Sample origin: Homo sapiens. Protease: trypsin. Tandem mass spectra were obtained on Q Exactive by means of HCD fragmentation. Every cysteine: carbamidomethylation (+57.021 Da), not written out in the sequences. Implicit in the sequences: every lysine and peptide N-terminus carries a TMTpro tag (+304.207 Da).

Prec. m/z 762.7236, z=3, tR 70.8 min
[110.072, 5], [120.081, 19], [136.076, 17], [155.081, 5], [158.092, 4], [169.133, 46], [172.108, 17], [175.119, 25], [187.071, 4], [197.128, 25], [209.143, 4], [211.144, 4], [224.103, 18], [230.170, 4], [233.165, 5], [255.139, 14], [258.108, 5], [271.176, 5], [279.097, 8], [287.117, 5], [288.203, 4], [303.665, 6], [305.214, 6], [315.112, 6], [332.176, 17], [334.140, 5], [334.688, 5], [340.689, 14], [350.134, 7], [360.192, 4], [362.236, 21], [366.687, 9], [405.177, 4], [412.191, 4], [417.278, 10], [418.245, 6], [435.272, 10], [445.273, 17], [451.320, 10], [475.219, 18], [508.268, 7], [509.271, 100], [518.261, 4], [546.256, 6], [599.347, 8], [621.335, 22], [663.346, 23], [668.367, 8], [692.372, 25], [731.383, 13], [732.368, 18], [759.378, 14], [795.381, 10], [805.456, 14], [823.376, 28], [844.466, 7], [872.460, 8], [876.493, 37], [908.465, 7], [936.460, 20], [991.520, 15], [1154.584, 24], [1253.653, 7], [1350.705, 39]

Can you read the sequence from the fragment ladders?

The neutral mass of the precursor (m/z 762.7236, 3+) is 2285.149 Da.

y series, reading in from the C-terminus, initial value water plus a proton (19.018):
y1 175.119: +156.101 = R
y2 288.203: +113.084 = L/I
y3 435.272: +147.069 = F
y? 621.335: +186.063 = possibly W, or A + D, or E + G (order not shown)
y? 692.372: +71.037 = A
y? 805.456: +113.084 = L/I
y? 876.493: +71.037 = A
y? 991.520: +115.027 = D
y? 1154.584: +163.064 = Y
y? 1253.653: +99.069 = V
y? 1350.705: +97.052 = P
The gap from the last y ion to the whole peptide (MH+) is 935.45, which corresponds to a stretch that the mass alone does not identify

In the b series, reading runs from the N-terminus and begins at a proton (1.007):
b1 362.236: +361.229 = G with the terminal +304.21
b2 509.271: +147.035 = M(+15.99)
b4 663.346: +154.075 = possibly G + P (order not shown)
b5 823.376: +160.030 = C(+57.02)
b6 936.460: +113.084 = L/I

So far the sequence reads GM[Oxidation][154.075]CLPVYDALA[186.063]FLR, with masses in place of the unread parts. Each L may be isoleucine.

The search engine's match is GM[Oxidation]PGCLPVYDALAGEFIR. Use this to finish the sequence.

Gap 154.075 -> PG (154.074)
Gap 186.063 -> GE (186.064)
Calculated mass 2285.151 Da; observed 2285.149 Da.

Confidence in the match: very high, 99%
Assigned peaks:
  509.271 b(2)
  169.133 int. PV-CO
  1350.705 y(12)
  876.493 y(8)
  823.376 b(5)
  197.128 int. PV
  692.372 y(6)
  175.119 y(1)
  1154.584 y(10)
  663.346 b(4)
  621.335 y(5)
  362.236 b(1)
  936.460 b(6)
  120.081 F immonium
  475.219 int. PVYD
  136.076 Y immonium
  445.273 b(2)-CH4SO
  991.520 y(9)
  805.456 y(7)
  759.378 b(5)-CH4SO
  795.381 a(5)
  435.272 y(3)
  872.460 b(6)-CH4SO
  599.347 b(4)-CH4SO
  279.097 int. YD
  908.465 a(6)
  350.134 int. YDA
  1253.653 y(11)
  546.256 int. PVYDA
  315.112 int. PGC
  418.245 y(3)-NH3
  305.214 cleaved tag
  334.140 int. GEF
  271.176 y(2)-NH3
  155.081 int. PG
  258.108 int. AGE
  360.192 int. PVY
  288.203 y(2)
  405.177 int. AGEF
  187.071 int. DA
  158.092 y(1)-NH3
  211.144 int. LP